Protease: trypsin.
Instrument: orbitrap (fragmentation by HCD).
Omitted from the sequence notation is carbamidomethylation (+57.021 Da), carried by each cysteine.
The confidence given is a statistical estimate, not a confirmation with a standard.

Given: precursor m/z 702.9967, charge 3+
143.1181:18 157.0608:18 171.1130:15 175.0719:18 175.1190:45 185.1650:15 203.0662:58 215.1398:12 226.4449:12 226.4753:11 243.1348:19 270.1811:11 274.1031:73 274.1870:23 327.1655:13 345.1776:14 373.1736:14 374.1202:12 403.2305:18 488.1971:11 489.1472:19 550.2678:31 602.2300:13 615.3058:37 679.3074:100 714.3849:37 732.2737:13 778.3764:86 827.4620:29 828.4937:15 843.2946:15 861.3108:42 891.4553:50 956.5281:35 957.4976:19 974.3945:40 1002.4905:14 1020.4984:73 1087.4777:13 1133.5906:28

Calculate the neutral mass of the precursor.
That works out to 2105.968 Da: (m/z − 1.00728) × 3.

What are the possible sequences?
SDAVDDEELIELVEM[+15.9949]EVR 99%

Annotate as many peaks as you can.
143.1181 internal-AV-CO | 171.1130 internal-AV | 175.0719 a2 | 175.1190 y1 | 203.0662 b2 | 215.1398 internal-EL-CO | 243.1348 internal-EL | 274.1031 b3 | 274.1870 y2 | 345.1776 a4 | 373.1736 b4 | 374.1202 internal-DEE | 403.2305 y3 | 488.1971 b5 | 489.1472 internal-DDEE | 550.2678 y4 | 615.3058 y5-CH4SO | 679.3074 y5 | 732.2737 b7 | 778.3764 y6 | 827.4620 y7-CH4SO | 843.2946 b8-H2O | 861.3108 b8 | 891.4553 y7 | 974.3945 b9 | 1002.4905 y8-H2O | 1020.4984 y8 | 1087.4777 b10 | 1133.5906 y9